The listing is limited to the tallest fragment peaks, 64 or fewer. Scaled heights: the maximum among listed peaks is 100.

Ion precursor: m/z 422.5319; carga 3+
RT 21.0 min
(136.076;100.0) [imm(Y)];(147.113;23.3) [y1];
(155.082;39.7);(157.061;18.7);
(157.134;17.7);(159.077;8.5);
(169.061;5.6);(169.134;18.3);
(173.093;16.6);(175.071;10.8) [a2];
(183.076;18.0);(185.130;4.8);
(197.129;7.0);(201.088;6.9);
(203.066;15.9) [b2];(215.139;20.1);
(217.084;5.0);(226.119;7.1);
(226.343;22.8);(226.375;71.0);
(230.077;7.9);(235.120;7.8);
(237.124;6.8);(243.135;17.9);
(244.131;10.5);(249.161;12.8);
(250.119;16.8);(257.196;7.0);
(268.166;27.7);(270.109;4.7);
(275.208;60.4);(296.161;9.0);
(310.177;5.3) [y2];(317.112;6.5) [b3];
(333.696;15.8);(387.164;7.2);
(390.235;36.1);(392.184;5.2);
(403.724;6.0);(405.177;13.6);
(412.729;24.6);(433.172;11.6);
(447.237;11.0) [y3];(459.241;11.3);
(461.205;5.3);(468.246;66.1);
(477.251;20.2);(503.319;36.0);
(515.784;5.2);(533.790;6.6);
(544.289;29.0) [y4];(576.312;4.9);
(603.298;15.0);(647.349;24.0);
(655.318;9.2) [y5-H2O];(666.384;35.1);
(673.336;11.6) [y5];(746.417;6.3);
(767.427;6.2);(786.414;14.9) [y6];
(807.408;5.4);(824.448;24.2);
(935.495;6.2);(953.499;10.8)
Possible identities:
* SDNYIEPHYK | 0.99
Modifications: none
Precursor error: +1.1 ppm
Matched intensity: 21%
Backbone bonds with an ion: 8 of 9
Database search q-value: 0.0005
From protein: Protein FAM83B (FAM83B, Q5T0W9)
Taxon: Homo sapiens
Likely also present: EAIEGTYIDKK, 3+, precursor 422.89. Ions: 201.088 = b2, 275.208 = y2, 390.235 = y3, 503.319 = y4, 666.384 = y5, 767.427 = y6, 824.448 = y7, 953.499 = y8

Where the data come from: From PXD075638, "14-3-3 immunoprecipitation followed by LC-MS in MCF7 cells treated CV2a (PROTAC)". The sample was sourced from Homo sapiens. The sample: strain: MCF7; material: cells; extract: pan-14-3-3 immunoprecipitation. The proteins had been digested by trypsin. Instrument and fragmentation method: Orbitrap Exploris 480, HCD.